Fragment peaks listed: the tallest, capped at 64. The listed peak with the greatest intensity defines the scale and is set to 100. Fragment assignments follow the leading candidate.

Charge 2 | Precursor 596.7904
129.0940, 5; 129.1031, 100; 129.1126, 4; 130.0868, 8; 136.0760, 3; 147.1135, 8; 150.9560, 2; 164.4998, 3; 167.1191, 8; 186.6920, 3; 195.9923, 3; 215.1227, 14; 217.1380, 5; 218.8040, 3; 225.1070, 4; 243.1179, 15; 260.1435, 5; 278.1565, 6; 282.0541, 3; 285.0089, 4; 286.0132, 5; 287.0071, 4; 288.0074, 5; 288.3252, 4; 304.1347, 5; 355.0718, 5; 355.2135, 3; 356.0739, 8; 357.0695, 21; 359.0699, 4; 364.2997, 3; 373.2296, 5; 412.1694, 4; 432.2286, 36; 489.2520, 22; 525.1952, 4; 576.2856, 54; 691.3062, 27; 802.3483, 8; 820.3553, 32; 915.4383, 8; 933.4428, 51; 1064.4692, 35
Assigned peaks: [(147.1135, "y1"), (278.1565, "y2"), (432.2286, "y4"), (489.2520, "y5"), (576.2856, "y6"), (691.3062, "y7"), (820.3553, "y8"), (933.4428, "y9"), (1064.4692, "y10"), (260.1435, "b2"), (373.2296, "b3"), (915.4383, "b9"), (129.1031, "y1-H2O"), (130.0868, "y1-NH3"), (802.3483, "y8-H2O"), (243.1179, "b2-NH3"), (355.2135, "b3-H2O")]
ID: KMIEDSGPGMK
Confidence: almost certain, 99%
Runners-up: none close
Formula: C49H85N13O17S2
Theoretical neutral mass: 1191.5628 Da
Precursor mass error: +2.9 ppm
Bond coverage: 9 of 10
Source protein: Vacuolar protein sorting-associated protein 45 (VPS45, Q9NRW7)
Measured neutral mass: 1191.566 Da
Order not shown by the fragments: P8-G9

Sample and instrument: Source organism: Homo sapiens. The fragments were produced by HCD.